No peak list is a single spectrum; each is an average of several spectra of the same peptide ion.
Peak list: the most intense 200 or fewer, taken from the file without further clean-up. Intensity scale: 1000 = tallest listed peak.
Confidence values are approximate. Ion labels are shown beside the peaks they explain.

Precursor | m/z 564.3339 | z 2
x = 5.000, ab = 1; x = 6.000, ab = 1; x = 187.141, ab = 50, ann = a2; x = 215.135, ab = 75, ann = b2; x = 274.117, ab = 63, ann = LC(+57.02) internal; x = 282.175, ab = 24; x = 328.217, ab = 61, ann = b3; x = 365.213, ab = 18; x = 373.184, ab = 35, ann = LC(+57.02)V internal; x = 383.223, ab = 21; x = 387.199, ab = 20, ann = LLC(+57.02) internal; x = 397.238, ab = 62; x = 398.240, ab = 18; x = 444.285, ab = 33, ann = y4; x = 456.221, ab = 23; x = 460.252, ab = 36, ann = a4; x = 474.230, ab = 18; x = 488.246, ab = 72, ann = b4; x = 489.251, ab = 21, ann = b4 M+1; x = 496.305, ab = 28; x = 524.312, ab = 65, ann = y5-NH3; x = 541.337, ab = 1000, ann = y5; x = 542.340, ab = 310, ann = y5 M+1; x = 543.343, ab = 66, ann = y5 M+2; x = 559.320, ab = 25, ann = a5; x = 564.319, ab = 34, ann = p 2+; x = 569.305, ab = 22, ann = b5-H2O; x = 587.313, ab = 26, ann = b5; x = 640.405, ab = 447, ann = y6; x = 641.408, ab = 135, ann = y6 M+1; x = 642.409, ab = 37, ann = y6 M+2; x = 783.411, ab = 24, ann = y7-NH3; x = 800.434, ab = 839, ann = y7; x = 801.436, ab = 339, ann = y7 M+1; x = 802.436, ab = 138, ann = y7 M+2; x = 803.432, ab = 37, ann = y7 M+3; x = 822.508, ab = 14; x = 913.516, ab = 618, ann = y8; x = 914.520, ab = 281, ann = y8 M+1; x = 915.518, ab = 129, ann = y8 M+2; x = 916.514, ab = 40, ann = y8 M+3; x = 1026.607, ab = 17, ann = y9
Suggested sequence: TLLC(+57.02)VPLVGR (almost certain, 99%)
Modified residues: carbamidomethylation on C4
Chemical formula: C50H90N14O13S
Calculated mass: 1126.6533 Da
Explained intensity: 96%
Bond coverage: 6 of 9
Order not fixed by the main ion series: L7-R10

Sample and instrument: The biological material was derived from Zea mays. Precursor fragmentation: CID.